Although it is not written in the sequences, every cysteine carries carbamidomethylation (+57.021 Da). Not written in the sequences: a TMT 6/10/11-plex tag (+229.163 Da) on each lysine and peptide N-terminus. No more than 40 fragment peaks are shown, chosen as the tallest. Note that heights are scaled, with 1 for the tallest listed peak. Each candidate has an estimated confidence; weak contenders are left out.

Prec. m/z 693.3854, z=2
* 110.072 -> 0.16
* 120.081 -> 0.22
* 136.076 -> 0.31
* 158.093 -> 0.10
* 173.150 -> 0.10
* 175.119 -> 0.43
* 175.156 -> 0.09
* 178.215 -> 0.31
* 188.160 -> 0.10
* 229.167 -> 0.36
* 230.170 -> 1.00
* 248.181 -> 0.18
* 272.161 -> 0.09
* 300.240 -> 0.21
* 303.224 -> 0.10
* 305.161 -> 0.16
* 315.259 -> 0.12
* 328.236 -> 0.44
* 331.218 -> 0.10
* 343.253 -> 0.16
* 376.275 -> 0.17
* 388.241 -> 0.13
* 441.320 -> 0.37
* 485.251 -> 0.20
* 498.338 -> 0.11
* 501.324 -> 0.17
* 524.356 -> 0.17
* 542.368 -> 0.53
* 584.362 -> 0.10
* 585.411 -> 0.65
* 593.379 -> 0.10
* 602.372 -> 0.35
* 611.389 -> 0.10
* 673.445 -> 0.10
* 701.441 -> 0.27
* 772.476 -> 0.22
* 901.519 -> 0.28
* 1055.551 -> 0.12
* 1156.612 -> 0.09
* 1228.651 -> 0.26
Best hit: TGLTVAEYFR
Probability: 0.99
Competing matches: none
Modified residues: only the fixed ones; Formula: C61[13C]4H101N14[15N]O18; Calculated monoisotopic mass: 1384.7554 Da; Error: +0.6 ppm; Share of listed intensity explained: 48%; Protein's organism: Mus musculus; Cleavage: one end was not made by the enzyme; Order not shown by the fragments: Y8-F9
Peak labels:
m/z 230.170: tag ion
m/z 175.119: y_1
m/z 602.372: b_4
m/z 136.076: Imm-Y
m/z 901.519: b_7
m/z 701.441: b_5
m/z 120.081: Imm-F
m/z 772.476: b_6
m/z 485.251: y_3
m/z 501.324: b_3
m/z 305.161: y_2-NH3
m/z 388.241: b_2
m/z 1055.551: y_9
m/z 158.093: y_1-NH3
m/z 303.224: a_1
m/z 331.218: b_1
m/z 673.445: a_5
m/z 584.362: b_4-H2O
m/z 272.161: internal-GLT

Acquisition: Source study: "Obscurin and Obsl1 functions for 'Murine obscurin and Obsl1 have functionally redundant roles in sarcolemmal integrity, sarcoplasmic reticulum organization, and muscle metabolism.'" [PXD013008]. This one is from Mus musculus. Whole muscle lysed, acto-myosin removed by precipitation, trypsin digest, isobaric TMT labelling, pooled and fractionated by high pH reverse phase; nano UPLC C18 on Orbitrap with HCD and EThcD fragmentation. Experimental condition: run type: fraction series; material: soleus muscle. Proteins were proteolysed with trypsin. Instrument: LTQ Orbitrap Elite (fragmentation by HCD).